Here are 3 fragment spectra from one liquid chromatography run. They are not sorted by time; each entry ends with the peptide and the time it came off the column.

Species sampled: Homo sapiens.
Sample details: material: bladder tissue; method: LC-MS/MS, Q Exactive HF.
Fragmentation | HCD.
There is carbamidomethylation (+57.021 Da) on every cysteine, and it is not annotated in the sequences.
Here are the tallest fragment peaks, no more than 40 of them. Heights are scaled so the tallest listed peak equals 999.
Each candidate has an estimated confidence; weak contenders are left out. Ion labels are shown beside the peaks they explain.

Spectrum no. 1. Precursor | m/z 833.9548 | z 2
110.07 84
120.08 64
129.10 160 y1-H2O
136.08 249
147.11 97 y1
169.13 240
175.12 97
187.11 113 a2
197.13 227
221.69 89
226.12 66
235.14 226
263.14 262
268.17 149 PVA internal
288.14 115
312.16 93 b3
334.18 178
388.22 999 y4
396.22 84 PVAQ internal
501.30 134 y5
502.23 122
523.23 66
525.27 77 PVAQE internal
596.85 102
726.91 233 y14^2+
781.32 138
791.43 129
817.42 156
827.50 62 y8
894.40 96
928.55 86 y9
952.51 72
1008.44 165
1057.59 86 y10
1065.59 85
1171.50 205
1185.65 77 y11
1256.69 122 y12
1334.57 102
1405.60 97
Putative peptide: DVPVAQETVQVIPGSK
Confidence in the match: 0.99
Elution time: 54.7 minutes

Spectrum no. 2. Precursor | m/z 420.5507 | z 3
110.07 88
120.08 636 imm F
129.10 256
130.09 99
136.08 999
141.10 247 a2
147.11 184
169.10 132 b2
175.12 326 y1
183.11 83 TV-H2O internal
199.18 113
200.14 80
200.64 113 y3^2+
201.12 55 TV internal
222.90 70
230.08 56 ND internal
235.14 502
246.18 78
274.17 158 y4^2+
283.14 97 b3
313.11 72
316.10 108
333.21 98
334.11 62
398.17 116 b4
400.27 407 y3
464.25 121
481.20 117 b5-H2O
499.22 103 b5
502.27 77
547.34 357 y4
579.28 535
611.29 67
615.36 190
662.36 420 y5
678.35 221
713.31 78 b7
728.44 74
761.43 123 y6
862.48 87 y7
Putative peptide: PANDTVDFPKR
Confidence in the match: 0.99
Probably co-isolated: YVDMSVK (2+, m/z 421.21): y1 147.11, y2 246.18, y3 333.21, y4 464.25, y5 579.28, y6 678.35
Elution time: 34.8 minutes

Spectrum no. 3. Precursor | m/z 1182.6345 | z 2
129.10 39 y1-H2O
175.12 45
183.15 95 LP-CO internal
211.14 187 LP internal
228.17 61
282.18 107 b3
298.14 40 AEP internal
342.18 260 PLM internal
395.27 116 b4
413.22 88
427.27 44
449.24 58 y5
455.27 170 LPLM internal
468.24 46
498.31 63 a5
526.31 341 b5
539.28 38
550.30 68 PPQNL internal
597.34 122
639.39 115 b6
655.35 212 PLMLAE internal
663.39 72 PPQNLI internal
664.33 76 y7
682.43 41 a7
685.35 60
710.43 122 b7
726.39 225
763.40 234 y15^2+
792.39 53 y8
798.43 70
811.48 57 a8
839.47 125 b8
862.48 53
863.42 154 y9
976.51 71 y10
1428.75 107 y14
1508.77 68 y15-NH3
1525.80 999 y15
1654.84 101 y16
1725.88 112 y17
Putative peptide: ALPLMLAEPPQNLIAQSQSGTGK
Confidence in the match: 0.99
Elution time: 88.9 minutes